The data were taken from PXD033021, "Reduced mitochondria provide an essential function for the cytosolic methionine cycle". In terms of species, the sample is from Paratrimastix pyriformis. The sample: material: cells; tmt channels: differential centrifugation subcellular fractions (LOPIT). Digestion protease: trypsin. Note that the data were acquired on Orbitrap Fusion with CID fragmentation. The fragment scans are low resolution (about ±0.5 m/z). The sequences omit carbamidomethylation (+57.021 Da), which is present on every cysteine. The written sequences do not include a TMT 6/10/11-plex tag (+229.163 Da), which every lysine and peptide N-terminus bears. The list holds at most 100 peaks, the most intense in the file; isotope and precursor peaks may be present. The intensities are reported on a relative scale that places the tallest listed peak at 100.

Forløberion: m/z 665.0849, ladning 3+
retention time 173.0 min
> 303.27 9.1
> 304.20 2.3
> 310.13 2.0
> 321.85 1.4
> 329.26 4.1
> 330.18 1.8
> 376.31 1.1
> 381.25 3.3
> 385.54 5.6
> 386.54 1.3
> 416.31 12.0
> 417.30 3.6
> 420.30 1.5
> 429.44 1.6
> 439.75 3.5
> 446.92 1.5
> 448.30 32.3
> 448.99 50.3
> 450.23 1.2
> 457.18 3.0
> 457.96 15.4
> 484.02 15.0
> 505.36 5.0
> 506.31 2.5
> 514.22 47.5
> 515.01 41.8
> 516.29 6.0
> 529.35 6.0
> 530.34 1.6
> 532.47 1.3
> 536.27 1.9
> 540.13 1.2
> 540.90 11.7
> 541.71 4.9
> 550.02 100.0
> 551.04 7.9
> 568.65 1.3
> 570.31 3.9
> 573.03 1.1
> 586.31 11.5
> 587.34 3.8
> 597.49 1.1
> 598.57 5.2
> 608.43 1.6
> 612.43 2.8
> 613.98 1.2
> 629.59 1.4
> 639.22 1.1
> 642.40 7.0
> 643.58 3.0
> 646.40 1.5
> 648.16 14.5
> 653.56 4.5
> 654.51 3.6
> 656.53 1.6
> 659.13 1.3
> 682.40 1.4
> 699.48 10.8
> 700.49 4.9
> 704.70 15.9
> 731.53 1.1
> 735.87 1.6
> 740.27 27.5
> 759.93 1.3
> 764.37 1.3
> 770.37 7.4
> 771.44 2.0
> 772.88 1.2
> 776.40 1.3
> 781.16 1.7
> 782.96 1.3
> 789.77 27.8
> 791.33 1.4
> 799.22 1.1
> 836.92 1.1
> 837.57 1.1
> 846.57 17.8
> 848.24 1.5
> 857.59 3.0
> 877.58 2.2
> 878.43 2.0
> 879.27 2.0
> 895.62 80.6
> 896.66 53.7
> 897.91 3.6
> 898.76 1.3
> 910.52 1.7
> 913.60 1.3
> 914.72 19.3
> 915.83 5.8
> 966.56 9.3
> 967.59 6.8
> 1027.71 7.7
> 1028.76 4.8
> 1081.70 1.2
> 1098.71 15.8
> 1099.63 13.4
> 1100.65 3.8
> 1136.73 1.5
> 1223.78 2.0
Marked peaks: b9 2+ = 550.02, y8 = 895.62, y8 iso1 = 896.66, b8 2+ = 514.22, y8 2+ = 448.30, y15 2+ or b14 2+ = 789.77, b13 2+ = 740.27, b7 = 914.72, b12 2+ = 704.70, b9 = 1098.71, b7 2+ = 457.96, y9 2+ = 484.02, b11 2+ = 648.16, b9 iso1 = 1099.63, y3 or b2 = 416.31, y5 = 586.31, y6 = 699.48, y9 = 966.56, y2 = 303.27, b8 = 1027.71, b4 = 642.40, y9 iso1 = 967.59, b3 = 529.35, b7 iso1 = 915.83, b10 2+ = 598.57, b8-H2O 2+ = 505.36, y6 iso1 = 700.49, b8 iso1 = 1028.76, b1 = 329.26, y5 iso1 = 587.34, b4 iso1 = 643.58, b6 = 857.59, y12 2+ = 612.43, b3 iso1 = 530.34
ID: VSLLQSGLAPVLAVLQR [99%]
Modifications: only the fixed ones; Formula: C88[13C]4H162N23[15N]O24; Calculated mass: 1992.2298 Da; Explained intensity: 70%; Protein match: Protein kinase domain-containing protein (PAPYR_4618, A0ABQ8UJD5); Species: Paratrimastix pyriformis; Measured neutral mass: 1992.233 Da; Residues whose order the peaks leave open: S2-L3, V14-L15, Q16-R17